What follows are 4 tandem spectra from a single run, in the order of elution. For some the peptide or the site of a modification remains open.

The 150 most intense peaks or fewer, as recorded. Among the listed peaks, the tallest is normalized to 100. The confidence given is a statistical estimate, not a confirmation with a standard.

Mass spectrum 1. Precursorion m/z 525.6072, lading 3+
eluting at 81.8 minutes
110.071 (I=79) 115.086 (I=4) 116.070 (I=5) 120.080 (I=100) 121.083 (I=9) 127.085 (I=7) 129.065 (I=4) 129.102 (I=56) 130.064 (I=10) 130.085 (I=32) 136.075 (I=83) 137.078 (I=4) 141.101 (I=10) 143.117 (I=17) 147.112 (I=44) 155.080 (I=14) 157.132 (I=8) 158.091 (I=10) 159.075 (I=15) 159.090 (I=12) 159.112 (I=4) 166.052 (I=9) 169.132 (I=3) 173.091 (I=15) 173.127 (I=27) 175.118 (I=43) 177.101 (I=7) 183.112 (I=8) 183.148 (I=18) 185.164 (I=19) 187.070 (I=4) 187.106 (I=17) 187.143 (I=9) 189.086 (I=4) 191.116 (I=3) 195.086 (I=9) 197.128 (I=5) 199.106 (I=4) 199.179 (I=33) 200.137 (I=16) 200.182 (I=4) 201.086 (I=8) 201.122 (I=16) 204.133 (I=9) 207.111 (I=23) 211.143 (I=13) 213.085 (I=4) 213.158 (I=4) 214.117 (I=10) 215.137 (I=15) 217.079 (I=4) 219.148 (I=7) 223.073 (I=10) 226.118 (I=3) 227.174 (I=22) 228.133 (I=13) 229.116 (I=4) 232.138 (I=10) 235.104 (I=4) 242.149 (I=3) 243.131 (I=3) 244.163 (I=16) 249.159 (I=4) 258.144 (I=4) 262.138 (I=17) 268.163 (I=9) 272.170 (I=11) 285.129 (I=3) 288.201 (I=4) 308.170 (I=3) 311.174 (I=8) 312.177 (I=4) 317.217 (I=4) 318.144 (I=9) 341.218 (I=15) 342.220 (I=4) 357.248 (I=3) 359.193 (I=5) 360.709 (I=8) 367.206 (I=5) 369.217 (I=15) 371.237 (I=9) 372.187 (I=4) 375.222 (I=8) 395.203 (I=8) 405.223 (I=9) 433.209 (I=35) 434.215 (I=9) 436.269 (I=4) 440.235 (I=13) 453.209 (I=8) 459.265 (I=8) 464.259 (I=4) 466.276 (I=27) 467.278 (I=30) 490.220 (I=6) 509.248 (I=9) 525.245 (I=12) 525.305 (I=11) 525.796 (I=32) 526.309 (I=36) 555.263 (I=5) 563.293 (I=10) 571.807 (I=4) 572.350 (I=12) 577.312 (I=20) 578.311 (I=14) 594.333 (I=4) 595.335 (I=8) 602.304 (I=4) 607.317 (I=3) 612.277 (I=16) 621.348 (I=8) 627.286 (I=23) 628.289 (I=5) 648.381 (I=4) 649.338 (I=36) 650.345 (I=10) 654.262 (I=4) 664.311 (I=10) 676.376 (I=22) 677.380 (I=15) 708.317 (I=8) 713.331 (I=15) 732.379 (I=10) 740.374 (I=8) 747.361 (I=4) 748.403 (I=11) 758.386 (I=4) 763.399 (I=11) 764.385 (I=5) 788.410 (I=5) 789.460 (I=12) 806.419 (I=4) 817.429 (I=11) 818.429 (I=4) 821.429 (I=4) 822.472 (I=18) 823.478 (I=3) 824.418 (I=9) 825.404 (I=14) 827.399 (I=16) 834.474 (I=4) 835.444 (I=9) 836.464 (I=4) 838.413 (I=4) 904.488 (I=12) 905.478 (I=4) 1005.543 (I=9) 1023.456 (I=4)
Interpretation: VNIHGGAVSLGHPIGM(+15.99)
Probability: 0.99
Species: Mus musculus
Peak labels: 110.07 -> imm(H) | 159.08 -> y2-CH4SO | 166.05 -> y1 | 214.12 -> b2 | 223.07 -> y2 | 318.14 -> y3-H2O | 433.21 -> y4 | 434.22 -> y4 13C | 464.26 -> b4 | 563.29 -> b12-NH3++ | 571.81 -> b12++ | 627.29 -> y6 | 628.29 -> y6 13C | 649.34 -> b7 | 650.35 -> b7 13C | 676.38 -> y7-CH4SO | 677.38 -> y7-CH4SO 13C | 740.37 -> y7 | 748.40 -> b8 | 817.43 -> b9-H2O | 818.43 -> b9-H2O 13C | 827.40 -> y8 | 835.44 -> b9 | 1005.54 -> b11

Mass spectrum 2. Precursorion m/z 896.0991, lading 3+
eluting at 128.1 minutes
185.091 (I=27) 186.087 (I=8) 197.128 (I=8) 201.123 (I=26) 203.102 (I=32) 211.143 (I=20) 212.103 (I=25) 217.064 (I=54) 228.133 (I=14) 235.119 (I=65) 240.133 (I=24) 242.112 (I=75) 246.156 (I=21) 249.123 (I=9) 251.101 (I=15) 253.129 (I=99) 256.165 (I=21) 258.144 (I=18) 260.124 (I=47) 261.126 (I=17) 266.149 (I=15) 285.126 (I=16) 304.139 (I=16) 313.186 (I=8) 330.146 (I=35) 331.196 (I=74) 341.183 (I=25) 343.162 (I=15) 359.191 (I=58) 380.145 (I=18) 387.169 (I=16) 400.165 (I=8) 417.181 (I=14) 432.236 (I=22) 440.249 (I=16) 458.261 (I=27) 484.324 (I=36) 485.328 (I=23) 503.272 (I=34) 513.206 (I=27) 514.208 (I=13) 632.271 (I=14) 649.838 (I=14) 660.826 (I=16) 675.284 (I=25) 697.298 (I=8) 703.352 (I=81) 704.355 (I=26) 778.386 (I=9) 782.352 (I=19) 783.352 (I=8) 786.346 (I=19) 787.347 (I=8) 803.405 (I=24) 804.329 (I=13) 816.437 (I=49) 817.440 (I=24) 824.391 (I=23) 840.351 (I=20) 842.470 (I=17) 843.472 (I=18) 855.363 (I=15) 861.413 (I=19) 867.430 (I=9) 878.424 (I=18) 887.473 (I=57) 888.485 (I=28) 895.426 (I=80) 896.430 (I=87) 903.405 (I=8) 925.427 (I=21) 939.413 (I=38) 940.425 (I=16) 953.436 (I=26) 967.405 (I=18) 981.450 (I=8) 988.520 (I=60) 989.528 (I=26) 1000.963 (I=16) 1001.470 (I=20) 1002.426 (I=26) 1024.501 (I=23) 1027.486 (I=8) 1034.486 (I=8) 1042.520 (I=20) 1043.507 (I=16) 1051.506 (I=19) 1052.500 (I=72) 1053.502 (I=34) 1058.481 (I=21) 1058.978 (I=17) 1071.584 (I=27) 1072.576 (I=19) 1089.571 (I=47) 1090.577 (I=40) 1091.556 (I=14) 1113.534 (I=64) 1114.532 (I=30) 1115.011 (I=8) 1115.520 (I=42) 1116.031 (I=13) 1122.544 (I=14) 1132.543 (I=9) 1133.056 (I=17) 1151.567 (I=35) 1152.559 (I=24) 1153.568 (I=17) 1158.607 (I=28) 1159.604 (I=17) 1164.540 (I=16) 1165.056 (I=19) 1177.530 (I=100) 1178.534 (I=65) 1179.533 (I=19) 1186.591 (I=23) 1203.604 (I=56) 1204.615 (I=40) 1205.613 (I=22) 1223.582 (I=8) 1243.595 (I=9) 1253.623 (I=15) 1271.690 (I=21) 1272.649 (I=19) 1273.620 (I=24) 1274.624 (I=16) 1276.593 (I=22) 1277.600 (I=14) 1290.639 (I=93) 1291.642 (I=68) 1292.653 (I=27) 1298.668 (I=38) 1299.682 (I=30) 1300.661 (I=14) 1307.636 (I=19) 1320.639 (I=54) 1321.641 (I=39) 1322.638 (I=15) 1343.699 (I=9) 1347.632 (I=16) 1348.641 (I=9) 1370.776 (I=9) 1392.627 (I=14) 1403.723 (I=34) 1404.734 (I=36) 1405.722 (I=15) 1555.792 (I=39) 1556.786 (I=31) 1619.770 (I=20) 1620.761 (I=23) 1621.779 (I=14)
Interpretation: TTGVVLDSGDGVTHAVPIYEGFAM(+15.99)PH
Probability: 0.99
Peak labels: 185.09 -> b2-H2O | 203.10 -> b2 | 235.12 -> y2-H2O | 240.13 -> int(TGV-H2O) | 242.11 -> b3-H2O | 253.13 -> y2 | 256.17 -> int(GVV) | 258.14 -> int(TGV) | 260.12 -> b3 | 261.13 -> b3 13C | 331.20 -> a4 | 341.18 -> b4-H2O | 359.19 -> b4 | 400.17 -> y3 | 440.25 -> b5-H2O | 458.26 -> b5 | 675.28 -> y6 | 804.33 -> y7 | 967.41 -> y8 | 1000.96 -> y19++ | 1001.47 -> y19++ 13C | 1058.48 -> y20++ | 1058.98 -> y20++ 13C | 1113.53 -> y10-CH4SO | 1114.53 -> y10-CH4SO 13C | 1115.01 -> y21++ | 1132.54 -> y22-CH4SO++ | 1164.54 -> y22++ | 1177.53 -> y10 | 1178.53 -> y10 13C | 1179.53 -> y10 13C2 | 1276.59 -> y11 | 1277.60 -> y11 13C | 1347.63 -> y12 | 1348.64 -> y12 13C

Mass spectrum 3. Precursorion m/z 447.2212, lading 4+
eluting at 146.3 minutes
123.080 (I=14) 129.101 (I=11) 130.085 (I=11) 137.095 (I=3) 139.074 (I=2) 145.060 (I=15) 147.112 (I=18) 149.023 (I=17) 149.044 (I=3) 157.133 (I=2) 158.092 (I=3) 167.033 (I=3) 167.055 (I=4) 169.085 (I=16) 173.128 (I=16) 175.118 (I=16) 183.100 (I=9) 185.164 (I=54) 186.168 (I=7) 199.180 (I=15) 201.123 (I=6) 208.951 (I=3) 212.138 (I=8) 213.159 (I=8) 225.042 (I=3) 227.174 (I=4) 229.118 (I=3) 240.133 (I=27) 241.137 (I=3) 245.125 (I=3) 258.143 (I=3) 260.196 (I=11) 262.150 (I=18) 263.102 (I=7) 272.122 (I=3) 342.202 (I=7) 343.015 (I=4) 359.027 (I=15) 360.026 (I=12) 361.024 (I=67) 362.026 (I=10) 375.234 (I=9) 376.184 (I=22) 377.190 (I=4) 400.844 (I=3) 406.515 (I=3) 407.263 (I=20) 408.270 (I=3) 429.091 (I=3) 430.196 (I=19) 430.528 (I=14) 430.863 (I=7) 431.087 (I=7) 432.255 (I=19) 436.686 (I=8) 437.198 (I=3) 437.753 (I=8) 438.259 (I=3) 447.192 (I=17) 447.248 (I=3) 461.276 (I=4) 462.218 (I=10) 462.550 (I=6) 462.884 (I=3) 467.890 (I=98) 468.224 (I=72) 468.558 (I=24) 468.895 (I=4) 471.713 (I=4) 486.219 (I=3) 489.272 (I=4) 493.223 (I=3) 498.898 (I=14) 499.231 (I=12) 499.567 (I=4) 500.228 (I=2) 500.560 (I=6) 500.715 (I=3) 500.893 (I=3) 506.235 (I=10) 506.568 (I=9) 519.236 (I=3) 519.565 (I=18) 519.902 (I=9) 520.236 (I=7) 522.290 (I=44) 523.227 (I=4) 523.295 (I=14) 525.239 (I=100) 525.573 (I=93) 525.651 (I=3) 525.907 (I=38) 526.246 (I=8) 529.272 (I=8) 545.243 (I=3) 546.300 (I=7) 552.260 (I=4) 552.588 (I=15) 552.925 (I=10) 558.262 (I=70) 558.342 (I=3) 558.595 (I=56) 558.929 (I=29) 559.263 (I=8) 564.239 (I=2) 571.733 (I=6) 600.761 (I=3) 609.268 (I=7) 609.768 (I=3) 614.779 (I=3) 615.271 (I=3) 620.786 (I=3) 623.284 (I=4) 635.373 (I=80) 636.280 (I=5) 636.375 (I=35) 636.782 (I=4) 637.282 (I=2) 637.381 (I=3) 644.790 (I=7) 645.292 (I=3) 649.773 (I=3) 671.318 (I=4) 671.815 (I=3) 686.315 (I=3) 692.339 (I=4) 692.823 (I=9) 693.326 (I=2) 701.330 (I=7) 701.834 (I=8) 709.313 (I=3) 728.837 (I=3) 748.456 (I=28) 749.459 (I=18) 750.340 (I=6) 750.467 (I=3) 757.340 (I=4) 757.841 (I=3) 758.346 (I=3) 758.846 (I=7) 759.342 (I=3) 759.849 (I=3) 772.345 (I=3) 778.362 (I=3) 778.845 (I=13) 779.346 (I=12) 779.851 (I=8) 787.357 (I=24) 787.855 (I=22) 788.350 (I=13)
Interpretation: unknown

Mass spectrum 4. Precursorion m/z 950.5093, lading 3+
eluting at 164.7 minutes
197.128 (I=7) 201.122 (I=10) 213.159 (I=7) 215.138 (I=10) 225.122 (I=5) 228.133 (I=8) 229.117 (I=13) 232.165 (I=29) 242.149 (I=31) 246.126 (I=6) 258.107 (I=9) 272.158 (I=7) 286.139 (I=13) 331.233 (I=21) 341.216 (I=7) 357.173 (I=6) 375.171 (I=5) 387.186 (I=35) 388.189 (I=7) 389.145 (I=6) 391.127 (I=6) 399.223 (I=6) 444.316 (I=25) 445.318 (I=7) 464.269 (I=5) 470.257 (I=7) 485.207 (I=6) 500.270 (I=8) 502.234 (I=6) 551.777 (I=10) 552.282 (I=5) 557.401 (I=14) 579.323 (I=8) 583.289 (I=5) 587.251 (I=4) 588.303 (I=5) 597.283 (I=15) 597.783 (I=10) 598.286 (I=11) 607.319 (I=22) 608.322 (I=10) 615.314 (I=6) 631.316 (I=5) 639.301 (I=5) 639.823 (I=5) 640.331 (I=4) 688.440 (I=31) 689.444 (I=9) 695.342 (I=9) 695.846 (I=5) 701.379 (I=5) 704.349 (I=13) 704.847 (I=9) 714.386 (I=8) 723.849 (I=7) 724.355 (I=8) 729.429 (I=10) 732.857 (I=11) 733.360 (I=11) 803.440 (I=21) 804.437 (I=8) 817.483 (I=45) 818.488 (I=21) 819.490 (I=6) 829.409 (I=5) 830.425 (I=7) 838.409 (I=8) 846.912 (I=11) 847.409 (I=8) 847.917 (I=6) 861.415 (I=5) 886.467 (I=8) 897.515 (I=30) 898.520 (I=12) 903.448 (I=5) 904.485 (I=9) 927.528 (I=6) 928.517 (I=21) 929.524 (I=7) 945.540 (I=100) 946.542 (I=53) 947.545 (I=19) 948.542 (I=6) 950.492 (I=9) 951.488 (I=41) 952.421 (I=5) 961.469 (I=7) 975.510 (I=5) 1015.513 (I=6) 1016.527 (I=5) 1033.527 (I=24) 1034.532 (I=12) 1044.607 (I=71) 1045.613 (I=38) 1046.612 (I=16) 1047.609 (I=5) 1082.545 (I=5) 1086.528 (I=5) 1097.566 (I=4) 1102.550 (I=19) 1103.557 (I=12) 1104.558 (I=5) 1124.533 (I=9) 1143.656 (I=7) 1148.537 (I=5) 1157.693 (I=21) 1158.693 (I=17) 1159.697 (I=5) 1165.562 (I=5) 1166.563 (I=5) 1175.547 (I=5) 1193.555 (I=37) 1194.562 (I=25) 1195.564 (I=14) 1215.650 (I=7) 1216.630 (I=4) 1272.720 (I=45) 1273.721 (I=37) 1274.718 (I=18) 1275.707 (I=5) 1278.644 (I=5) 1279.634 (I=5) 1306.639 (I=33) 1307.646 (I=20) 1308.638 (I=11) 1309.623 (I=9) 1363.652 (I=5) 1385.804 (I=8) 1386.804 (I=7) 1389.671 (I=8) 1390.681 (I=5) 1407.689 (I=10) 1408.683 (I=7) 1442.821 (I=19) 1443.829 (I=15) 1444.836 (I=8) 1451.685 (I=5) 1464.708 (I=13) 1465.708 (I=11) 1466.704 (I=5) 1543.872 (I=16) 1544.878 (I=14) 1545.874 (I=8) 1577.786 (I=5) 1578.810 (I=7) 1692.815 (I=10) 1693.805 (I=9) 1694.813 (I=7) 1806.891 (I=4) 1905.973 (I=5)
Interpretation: none found

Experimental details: Species of origin: Mus musculus. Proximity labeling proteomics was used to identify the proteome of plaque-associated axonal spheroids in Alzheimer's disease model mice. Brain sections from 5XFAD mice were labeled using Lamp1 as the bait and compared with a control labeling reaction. Sample conditions: treatment: proximity labeling with Lamp1 bait. Proteins were subjected to digestion with trypsin. Instrument used: Q Exactive. Fragmentation used: HCD.